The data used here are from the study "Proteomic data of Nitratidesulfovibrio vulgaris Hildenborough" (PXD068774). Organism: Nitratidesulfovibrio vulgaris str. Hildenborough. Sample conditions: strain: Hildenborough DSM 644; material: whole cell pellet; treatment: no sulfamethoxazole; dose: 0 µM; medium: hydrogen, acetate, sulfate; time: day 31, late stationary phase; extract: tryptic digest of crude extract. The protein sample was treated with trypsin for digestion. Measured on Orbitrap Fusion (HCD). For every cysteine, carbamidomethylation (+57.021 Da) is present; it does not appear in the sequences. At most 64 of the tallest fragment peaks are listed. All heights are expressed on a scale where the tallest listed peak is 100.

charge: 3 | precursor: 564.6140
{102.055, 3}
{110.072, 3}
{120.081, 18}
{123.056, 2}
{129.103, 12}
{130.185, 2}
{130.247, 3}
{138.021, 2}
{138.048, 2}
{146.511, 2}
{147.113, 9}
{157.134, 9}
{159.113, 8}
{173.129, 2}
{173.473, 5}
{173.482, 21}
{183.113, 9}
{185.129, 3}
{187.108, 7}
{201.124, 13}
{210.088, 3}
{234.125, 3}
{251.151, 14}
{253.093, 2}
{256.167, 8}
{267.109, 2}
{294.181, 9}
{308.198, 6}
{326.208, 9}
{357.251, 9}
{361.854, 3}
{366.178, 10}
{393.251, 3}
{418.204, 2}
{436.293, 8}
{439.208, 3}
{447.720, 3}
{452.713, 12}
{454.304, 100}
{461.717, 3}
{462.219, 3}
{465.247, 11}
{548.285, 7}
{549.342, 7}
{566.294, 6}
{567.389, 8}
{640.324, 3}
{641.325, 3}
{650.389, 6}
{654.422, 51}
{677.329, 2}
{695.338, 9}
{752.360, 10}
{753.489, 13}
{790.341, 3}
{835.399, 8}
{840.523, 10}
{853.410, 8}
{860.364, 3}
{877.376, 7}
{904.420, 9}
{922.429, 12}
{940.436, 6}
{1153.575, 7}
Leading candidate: EVSPHEESFTGVVFK (0.90)
Formula: C77H114N18O25 | Mass error: -0.0 ppm | Share of listed intensity explained: 17% | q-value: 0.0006 | From protein: Peptide chain release factor 3 (prfC, Q726J1) | Species: Nitratidesulfovibrio vulgaris
Peak assignments:
  102.055 a(1)
  110.072 Imm-H
  120.081 Imm-F
  129.103 y(1)-18
  147.113 y(1)
  201.124 a(2)
  294.181 y(2)
  393.251 y(3)
  549.342 y(5)
  640.324 y(11)^2+
  650.389 y(6)
  790.341 b(7)-18
  877.376 b(8)-18
Probable second peptide in the scan: LHDVTEGTSVSLPPLK (3+), giving b(2) 251.151, y(3) 357.251, b(3) 366.178, y(4) 454.304, b(4) 465.247, b(5) 566.294, y(5) 567.389, y(6) 654.422, b(6) 695.338, b(7) 752.360, y(7) 753.489, y(8) 840.523, b(8) 853.410, b(9) 940.436